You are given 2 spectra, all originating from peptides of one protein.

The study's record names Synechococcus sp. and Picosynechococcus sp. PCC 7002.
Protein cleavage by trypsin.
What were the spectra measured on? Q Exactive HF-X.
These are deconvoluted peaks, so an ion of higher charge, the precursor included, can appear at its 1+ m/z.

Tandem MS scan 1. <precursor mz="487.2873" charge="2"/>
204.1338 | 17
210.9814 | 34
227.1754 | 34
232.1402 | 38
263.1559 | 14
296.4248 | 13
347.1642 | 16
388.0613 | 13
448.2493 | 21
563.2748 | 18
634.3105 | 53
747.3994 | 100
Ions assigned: 448.2493 y4 | 563.2748 y5 +D | 634.3105 y6 +A | 747.3994 y7 +L | 227.1754 b2 +LI
Match: LILADTTAR
Conf.: very high, 99%
Alternatives: nothing close

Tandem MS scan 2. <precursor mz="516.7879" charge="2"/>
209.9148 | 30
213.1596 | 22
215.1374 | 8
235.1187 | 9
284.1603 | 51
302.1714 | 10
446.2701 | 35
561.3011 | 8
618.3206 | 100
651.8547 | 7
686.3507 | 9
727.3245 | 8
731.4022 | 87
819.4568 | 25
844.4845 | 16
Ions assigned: 446.2701 y4 | 561.3011 y5 +D | 618.3206 y6 +G | 731.4022 y7 +I | 844.4845 y8 +I | 302.1714 b3 +STI | 284.1603 b3-H2O | 215.1374 internal TI
Match: STIIGDSIAR
Conf.: very high, 99%
Alternatives: nothing close

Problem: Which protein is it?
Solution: Arginine--tRNA ligase (argS, B1XPX8, Picosynechococcus sp.).

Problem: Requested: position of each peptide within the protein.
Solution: STIIGDSIAR (139-148), LILADTTAR (560-568).

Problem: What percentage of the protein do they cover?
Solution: 3% of the sequence (19 out of 585 residues).